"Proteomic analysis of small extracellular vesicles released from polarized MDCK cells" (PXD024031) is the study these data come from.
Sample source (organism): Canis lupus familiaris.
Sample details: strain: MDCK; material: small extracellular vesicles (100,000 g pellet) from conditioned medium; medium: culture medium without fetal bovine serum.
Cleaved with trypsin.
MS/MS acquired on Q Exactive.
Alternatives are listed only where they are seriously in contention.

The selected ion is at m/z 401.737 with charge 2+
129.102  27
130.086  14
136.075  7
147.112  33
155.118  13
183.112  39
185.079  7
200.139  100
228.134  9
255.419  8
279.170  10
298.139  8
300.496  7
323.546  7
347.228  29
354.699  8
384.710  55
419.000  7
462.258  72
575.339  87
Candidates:
- QVIDTVK: 0.90
Formula: C35H63N9O12 | Calculated mass: 801.4596 Da | Observed mass: 801.459 Da | Order not shown by the fragments: Q1-V2, T5-V6
Annotation: 129.102 y1-H2O | 130.086 y1-NH3 | 147.112 y1 | 200.139 a2 | 228.134 b2 | 279.170 y5-H2O(2+) | 347.228 y3 | 462.258 y4 | 575.339 y5